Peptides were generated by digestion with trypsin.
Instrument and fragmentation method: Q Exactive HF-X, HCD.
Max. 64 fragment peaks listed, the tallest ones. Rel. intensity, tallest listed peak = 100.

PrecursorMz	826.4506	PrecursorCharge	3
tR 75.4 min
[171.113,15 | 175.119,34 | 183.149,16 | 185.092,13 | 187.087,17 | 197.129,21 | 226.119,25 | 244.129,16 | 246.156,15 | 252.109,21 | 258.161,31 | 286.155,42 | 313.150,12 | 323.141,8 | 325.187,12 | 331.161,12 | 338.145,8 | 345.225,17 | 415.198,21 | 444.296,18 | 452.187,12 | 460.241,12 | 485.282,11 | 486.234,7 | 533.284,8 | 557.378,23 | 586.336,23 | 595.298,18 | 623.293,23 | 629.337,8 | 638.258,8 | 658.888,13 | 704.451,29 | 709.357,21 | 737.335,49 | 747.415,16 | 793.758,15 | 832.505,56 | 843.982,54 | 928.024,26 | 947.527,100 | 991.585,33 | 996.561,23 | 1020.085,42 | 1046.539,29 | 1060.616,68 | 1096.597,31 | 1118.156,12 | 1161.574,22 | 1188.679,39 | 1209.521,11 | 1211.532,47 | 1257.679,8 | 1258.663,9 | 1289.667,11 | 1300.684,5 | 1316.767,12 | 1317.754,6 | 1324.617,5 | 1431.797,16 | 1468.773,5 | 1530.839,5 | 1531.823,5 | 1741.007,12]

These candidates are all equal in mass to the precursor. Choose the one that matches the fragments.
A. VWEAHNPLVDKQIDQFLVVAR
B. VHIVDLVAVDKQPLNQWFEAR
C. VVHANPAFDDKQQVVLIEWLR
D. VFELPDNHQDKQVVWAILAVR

VWEAHNPLVDKQIDQFLVVAR (A).

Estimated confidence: almost certain, 99%
Matched peaks: 171.113 -> internal VA, 175.119 -> y1, 244.129 -> internal DK, 246.156 -> y2, 252.109 -> internal HN, 258.161 -> a2, 286.155 -> b2, 325.187 -> internal NPL, 338.145 -> internal EAH, 345.225 -> y3, 415.198 -> b3, 444.296 -> y4, 452.187 -> internal EAHN, 486.234 -> b4, 557.378 -> y5, 586.336 -> y10-NH3++, 595.298 -> a5, 623.293 -> b5, 658.888 -> y11++, 704.451 -> y6, 709.357 -> b12++, 737.335 -> b6, 832.505 -> y7, 928.024 -> y16++, 947.527 -> y8, 996.561 -> y17++, 1046.539 -> b9, 1060.616 -> y9, 1096.597 -> y19++, 1161.574 -> b10, 1188.679 -> y10, 1289.667 -> b11, 1316.767 -> y11, 1431.797 -> y12, 1741.007 -> y15